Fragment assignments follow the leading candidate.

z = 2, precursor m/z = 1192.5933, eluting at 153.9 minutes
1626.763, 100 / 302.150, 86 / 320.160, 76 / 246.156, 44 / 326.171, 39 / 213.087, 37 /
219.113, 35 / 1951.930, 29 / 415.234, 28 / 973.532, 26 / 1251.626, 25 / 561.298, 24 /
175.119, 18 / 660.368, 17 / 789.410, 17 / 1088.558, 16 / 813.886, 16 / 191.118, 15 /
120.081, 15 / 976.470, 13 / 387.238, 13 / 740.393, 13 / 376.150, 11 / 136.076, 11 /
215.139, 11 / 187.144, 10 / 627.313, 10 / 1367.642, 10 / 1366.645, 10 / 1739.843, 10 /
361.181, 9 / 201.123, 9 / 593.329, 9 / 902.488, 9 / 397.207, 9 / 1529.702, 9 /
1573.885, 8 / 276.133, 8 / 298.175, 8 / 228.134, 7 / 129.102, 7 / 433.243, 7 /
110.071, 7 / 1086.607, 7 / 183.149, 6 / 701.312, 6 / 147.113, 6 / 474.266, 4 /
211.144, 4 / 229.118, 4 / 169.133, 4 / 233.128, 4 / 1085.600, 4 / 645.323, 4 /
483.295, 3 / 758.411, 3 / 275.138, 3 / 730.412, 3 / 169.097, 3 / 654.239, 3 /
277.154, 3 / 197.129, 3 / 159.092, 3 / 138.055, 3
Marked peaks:
175.119: y1 +R
246.156: y2 +A
361.181: y3 +D
474.266: y4 +I
561.298: y5 +S
660.368: y6 +V
789.410: y7 +E
902.488: y8 +L
973.532: y9 +A
1088.558: y10 +D
1251.626: y11 +Y
1366.645: y12 +D
1529.702: y13 +Y
1626.763: y14 +P
813.886: y14 2+
1739.843: y15 +L
1951.930: y17 +PD
976.470: y17 2+
219.113: b2 +AF
320.160: b3 +T
433.243: b4 +L
645.323: b6 +PD
758.411: b7 +L
302.150: b3-H2O
415.234: b4-H2O
627.313: b6-H2O
740.393: b7-H2O
191.118: a2
730.412: a7
183.149: internal LP-CO
187.144: internal TL-CO
197.129: internal TL-H2O
201.123: internal SI
211.144: internal LP
213.087: internal PD
215.139: internal TL
229.118: internal DL
326.171: internal LPD
376.150: internal PYD
654.239: internal PYDYD
701.312: internal PDLPYD
120.081: immonium F
136.076: immonium Y
1367.642: y12 iso1
Best candidate: AFTLPDLPYDYDALEVSIDAR, 90%
Modified residues: none
Elemental formula: C109H162N24O36
Calculated monoisotopic mass: 2383.1584 Da
Observed mass: 2383.172 Da
Stretches of unproven order: A1-F2, P5-D6

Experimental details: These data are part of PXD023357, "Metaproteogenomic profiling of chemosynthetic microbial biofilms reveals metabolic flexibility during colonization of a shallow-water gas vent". Sample conditions: organism: microbial mat metagenome (Epsilon- and Gammaproteobacteria); material: filamentous microbial biofilm; setting: shallow-water marine gas vent, about 3 m depth; extract: total protein, Laemmli buffer and urea, in-gel trypsin digest; method: label-free nanoLC-MS/MS, C18, Q Exactive HF, data-dependent acquisition. The digest was prepared with trypsin.